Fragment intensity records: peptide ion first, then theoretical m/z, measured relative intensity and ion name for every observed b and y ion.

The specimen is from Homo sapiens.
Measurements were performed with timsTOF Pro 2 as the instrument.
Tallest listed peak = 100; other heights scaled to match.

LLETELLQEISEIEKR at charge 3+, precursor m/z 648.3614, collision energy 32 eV
303.214 80 y2
432.257 61 y3
502.275 51 y8++
545.341 69 y4
566.304 100 y9++
622.846 63 y10++
674.383 13 y5
679.388 57 y11++
743.909 79 y12++
761.415 81 y6
794.433 55 y13++
858.954 32 y14++
1003.542 32 y8
1131.600 15 y9
1244.684 48 y10
1357.769 28 y11

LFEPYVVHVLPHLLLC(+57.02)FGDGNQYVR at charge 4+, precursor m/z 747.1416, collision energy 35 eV
261.160 71 b2
390.202 13 b3
437.251 32 y3
565.309 54 y4
608.264 34 y10++
679.352 58 y5
716.393 61 b12++
736.374 33 y6
772.935 50 b13++
846.420 71 y14++
851.401 29 y7
894.946 54 y15++
908.422 76 y8
951.488 28 y16++
1001.022 37 y17++
1039.568 38 b17++
1055.490 37 y9
1069.552 13 y18++
1084.583 58 b9
1119.086 66 y19++
1168.620 29 y20++
1215.521 100 y10
1298.678 58 y22++
1328.605 62 y11
1441.689 34 y12

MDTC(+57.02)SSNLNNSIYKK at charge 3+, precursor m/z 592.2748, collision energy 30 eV
247.075 48 b2
275.208 66 y2
438.271 11 y3
508.153 26 b4
551.355 38 y4
590.820 77 y10++
634.336 76 y11++
638.387 72 y5
714.351 100 y12++
752.430 67 y6
764.875 64 y13++
866.473 36 y7
979.557 24 y8
1093.600 14 y9
1180.632 67 y10
1267.664 39 y11
1427.695 53 y12

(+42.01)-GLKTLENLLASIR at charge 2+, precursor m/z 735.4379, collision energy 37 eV
375.235 30 y3
442.266 31 b4
446.272 100 y4
555.350 88 b5
798.436 44 b7
915.526 30 y8
1024.604 60 b9
1028.610 39 y9

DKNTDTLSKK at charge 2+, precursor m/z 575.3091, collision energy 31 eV
275.208 42 y2
358.172 12 b3
362.240 45 y3
475.324 12 y4
574.247 67 b5
675.294 41 b6
691.398 78 y6
792.446 45 y7
906.489 100 y8
1003.505 26 b9

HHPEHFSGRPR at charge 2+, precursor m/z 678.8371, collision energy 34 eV
275.125 100 b2
501.220 56 b4
572.326 18 y5
856.454 38 y7
1082.549 24 y9

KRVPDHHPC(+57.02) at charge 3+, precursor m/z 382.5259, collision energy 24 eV
276.101 77 y2
285.203 45 b2
367.209 27 b6++
381.653 72 y6++
384.272 28 b3
413.160 37 y3
435.738 39 b7++
481.325 35 b4
550.219 15 y4
596.352 78 b5
665.246 8 y5
733.410 100 b6
762.299 22 y6
870.469 23 b7

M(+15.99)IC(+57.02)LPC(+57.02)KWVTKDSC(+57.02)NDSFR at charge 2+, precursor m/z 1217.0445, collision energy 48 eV
638.289 45 y5
919.420 18 b7
1105.499 45 b8
1128.474 100 y9
1229.521 93 y10
1305.615 78 b10

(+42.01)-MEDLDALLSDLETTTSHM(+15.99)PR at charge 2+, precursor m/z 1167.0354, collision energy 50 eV
531.212 87 b4
646.239 21 b5
717.276 100 b6
830.360 23 b7
943.444 81 b8
1258.587 23 b11
1303.595 21 y11
1390.627 21 y12

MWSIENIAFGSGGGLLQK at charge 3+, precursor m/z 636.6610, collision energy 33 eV
275.171 71 y2
318.127 53 b2
388.255 100 y3
405.159 15 b3
408.732 36 y9++
501.340 43 y4
558.361 39 y5
615.382 67 y6
647.286 62 b5
672.404 76 y7
759.436 68 y8
761.329 53 b6
816.457 57 y9
874.413 43 b7
963.526 79 y10
1034.563 51 y11

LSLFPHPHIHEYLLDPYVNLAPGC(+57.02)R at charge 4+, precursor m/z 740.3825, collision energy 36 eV
392.171 41 y3
461.276 44 b4
489.224 60 y4
560.261 100 y5
654.846 89 b11++
673.345 71 y6
736.378 38 b12++
787.388 35 y7
792.440 17 b7
886.456 38 y8
906.975 65 b15++
955.502 62 b16++

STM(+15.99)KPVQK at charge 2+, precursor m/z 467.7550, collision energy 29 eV
374.240 45 y3
464.217 30 b4
471.293 100 y4
561.270 8 b5
599.388 30 y5
746.423 25 y6
788.397 14 b7
847.471 14 y7

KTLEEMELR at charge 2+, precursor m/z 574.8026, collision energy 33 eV
288.203 48 y2
417.246 100 y3
548.286 39 y4
601.319 85 b5
677.329 41 y5
806.371 62 y6
919.455 79 y7
1020.503 71 y8

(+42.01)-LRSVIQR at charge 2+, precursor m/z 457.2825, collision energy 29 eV
303.178 19 y2
399.235 27 b3
416.262 79 y3
498.303 100 b4
515.330 18 y4
602.362 19 y5
611.388 45 b5
739.446 23 b6
758.463 13 y6